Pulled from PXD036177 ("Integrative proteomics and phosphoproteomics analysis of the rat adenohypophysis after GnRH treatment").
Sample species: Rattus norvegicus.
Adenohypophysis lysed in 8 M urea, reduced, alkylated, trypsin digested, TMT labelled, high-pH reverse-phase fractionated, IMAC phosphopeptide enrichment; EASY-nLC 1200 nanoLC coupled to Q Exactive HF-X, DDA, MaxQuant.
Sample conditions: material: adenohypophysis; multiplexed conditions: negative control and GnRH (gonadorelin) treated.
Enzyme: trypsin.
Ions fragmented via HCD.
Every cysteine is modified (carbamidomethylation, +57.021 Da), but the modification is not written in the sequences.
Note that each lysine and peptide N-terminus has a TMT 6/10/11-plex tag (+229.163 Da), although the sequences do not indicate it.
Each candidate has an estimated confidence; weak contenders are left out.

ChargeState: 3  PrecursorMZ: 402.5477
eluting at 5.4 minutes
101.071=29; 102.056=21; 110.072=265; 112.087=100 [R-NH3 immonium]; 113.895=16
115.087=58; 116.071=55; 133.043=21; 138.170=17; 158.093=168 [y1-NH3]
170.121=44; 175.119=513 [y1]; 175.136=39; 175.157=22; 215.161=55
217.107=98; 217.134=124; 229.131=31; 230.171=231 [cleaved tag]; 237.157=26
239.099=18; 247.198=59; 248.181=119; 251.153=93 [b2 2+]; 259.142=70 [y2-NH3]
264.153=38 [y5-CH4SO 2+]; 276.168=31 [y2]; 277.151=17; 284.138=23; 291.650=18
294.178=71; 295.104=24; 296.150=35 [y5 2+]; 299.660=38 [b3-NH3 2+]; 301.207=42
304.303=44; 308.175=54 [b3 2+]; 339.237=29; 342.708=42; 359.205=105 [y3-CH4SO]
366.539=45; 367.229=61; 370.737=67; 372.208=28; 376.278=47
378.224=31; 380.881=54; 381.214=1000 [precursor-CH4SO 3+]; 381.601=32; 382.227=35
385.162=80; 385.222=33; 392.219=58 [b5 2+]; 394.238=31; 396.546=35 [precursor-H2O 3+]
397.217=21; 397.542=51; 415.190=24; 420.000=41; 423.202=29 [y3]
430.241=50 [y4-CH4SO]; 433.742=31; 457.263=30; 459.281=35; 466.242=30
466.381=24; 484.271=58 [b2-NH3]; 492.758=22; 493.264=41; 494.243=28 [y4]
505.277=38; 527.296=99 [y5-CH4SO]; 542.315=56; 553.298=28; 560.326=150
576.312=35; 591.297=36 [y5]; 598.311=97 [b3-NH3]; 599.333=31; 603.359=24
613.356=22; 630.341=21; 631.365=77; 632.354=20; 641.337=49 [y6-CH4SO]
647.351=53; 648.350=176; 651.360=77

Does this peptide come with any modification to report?
Yes; oxidation on M6.

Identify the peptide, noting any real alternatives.
RDNPAM[Oxidation]TR
Probability correct: 0.99

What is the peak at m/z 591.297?
The peak at m/z 591.297 belongs to y5, i.e. the last 5 residues (PAMTR), charge 1+.

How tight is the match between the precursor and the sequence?
Expected m/z 402.5468; deviation +2.3 ppm.

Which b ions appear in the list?
b2, b3 and b5.